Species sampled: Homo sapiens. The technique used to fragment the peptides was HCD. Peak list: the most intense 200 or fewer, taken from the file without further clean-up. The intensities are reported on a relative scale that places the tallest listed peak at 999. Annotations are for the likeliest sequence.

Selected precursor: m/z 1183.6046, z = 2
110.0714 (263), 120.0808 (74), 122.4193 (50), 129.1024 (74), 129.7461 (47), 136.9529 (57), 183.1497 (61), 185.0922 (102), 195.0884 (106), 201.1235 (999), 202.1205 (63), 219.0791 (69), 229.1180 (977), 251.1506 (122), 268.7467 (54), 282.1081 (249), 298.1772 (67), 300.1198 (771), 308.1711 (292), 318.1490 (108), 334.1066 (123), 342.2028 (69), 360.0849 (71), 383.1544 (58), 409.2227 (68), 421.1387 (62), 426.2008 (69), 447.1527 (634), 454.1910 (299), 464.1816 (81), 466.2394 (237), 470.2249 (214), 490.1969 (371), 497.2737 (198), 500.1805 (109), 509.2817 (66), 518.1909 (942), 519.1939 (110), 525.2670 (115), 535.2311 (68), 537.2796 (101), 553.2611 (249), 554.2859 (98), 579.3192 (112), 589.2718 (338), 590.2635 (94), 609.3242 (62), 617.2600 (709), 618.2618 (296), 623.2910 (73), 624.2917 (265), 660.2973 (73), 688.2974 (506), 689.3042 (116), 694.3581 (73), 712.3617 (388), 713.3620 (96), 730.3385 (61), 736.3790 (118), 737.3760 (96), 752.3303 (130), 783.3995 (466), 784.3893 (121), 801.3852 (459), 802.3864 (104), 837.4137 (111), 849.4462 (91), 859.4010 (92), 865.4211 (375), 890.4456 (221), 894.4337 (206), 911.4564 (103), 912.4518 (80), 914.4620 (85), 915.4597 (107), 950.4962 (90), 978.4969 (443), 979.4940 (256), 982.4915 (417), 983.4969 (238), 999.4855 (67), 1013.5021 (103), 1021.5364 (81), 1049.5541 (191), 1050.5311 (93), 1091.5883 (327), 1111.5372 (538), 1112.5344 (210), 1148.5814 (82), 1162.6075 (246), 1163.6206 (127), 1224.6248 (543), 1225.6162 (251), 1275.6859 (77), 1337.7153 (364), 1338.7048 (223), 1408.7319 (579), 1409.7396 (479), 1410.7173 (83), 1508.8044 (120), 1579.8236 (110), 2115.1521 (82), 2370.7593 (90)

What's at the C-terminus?
Aspartate [D].

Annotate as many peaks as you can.
497.2737: y4
554.2859: y5
712.3617: y7
783.3995: y8
911.4564: y9
982.4915: y10
1111.5372: y11
1224.6248: y12
1337.7153: y13
1408.7319: y14
229.1180: b2
342.2028: b3
859.4010: b8
694.3581: y7-H2O
894.4337: y9-NH3
623.2910: b6-H2O
201.1235: a2
282.1081: internal PSD-H2O
298.1772: internal LPS
300.1198: internal PSD
308.1711: internal GHI
318.1490: internal M(+15.99)AV
334.1066: internal DM(+15.99)A
421.1387: internal SDM(+15.99)A
447.1527: internal PSDM(+15.99)
518.1909: internal PSDM(+15.99)A
617.2600: internal PSDM(+15.99)AV
110.0714: imm(H)
519.1939: internal PSDM(+15.99)A M+1
618.2618: internal PSDM(+15.99)AV M+1
713.3620: y7 M+1
912.4518: y9 M+1
983.4969: y10 M+1
1112.5344: y11 M+1
1409.7396: y14 M+1

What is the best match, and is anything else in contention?
- DLLPSDM(+15.99)AVALLEAQAGTGHIID, probability 0.99

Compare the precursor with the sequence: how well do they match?
Calculated m/z: 1183.5990; error: +4.7 ppm.

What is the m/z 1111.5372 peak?
At m/z 1111.5372: y11, corresponding to the last 11 residues (EAQAGTGHIID), charge 1+.

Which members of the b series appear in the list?
b2, b3 and b8.

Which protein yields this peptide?
Plectin (PLEC, Q15149), residues 3184 to 3206.